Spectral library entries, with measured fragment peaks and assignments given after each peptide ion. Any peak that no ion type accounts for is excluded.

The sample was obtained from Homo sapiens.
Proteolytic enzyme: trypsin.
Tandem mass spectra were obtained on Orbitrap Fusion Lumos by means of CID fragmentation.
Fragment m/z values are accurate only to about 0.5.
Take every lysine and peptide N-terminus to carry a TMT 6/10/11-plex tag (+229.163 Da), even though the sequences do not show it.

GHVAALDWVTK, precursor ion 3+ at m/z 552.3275
297.82 : 29 = b4++
333.49 : 110 = b5++
376.23 : 333 = y1
377.21 : 109 = y1 isotope
389.65 : 53 = b6++
447.55 : 496 = b7++
477.29 : 999 = y2
478.26 : 330 = y2 isotope
540.64 : 702 = b8++
576.29 : 466 = y3
577.36 : 156 = y3 isotope
589.79 : 323 = b9++
594.24 : 24 = b4
631.60 : 138 = b10-H2O++
640.24 : 89 = b10++
665.43 : 29 = b5
762.38 : 100 = y4
778.38 : 32 = b6
877.41 : 43 = y5
893.55 : 85 = b7
894.55 : 56 = b7 isotope
ID confidence: 99%

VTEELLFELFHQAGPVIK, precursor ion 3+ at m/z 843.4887
376.22 : 332 = y1
489.32 : 178 = y2
685.40 : 604 = y4
686.44 : 157 = y4 isotope
742.45 : 893 = y5
743.38 : 206 = y5 isotope
794.59 : 121 = b11++
801.42 : 114 = b5
813.49 : 999 = y6
814.39 : 284 = y6 isotope
858.59 : 352 = b12++
894.07 : 286 = b13++
914.58 : 373 = b6
915.56 : 94 = b6 isotope
922.62 : 250 = b14++
924.57 : 248 = y7-NH3
941.44 : 328 = y7
942.53 : 85 = y7 isotope
971.49 : 151 = b15++
1061.45 : 97 = b7
1077.27 : 167 = b17++
1078.70 : 106 = y8
1190.56 : 330 = b8
1191.59 : 76 = b8 isotope
1303.65 : 211 = b9
1304.62 : 154 = b9 isotope
1450.67 : 209 = b10
1451.70 : 129 = b10 isotope
ID confidence: 99%

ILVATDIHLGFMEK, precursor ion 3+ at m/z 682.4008
364.37 : 88 = y7+++ or b5++
376.28 : 174 = y1
456.22 : 50 = b2
505.31 : 303 = y2
538.00 : 49 = b8-H2O++
545.82 : 142 = y7++
546.96 : 957 = b8++
555.39 : 59 = b3
602.42 : 579 = y8++
603.50 : 659 = b9++
632.05 : 370 = b10++
636.30 : 314 = y3
637.25 : 80 = y3 isotope
676.51 : 51 = parent-H2O+++
705.52 : 190 = b11++
771.03 : 109 = b12++
783.40 : 299 = y4
784.47 : 78 = y4 isotope
835.73 : 133 = b13++
840.46 : 999 = y5
841.38 : 323 = y5 isotope
842.50 : 993 = b6
843.38 : 221 = b6 isotope
852.05 : 53 = y13++
953.53 : 483 = y6
954.49 : 161 = y6 isotope
955.52 : 488 = b7
956.51 : 201 = b7 isotope
ID confidence: 99%